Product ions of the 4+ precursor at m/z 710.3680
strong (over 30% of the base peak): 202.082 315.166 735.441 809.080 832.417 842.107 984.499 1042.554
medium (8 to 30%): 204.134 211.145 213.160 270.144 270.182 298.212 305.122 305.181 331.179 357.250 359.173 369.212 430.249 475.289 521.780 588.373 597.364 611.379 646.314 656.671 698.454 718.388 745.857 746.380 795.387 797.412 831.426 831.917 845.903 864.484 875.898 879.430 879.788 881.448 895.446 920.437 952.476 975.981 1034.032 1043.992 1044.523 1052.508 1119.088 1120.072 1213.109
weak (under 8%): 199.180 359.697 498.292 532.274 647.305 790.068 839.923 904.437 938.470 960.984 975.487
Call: SNLVGMGIVPLQFLPGQNAEFLGLTGK and a calcium ion in place of two protons (+37.947 Da), position not fixed by the fragments (prob. 40%)
Precursor neutral mass: 2837.443 Da
Ions assigned: 204.134 is y2; 305.181 is y3; 475.289 is y5; 588.373 is y6; 735.441 is y7; 879.430 is y16(2+); 984.499 is y18(2+); 1034.032 is y19(2+); 1119.088 is y21(2+); 1213.109 is y23(2+); 202.082 is b2; 315.166 is b3; 975.487 is y18-H2O(2+); 975.981 is y18-NH3(2+); 270.182 is int(LVG); 359.173 is int(GMGI)

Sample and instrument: The sample under study is from Psylliodes chrysocephalus. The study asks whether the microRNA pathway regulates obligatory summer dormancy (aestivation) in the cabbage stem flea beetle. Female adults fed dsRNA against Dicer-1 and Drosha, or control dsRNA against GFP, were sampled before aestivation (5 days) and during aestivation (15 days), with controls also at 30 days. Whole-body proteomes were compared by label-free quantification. The sample: material: whole body, adult females (pool of 4). The digesting enzyme was trypsin. Acquisition details: instrument Q Exactive, fragmentation HCD.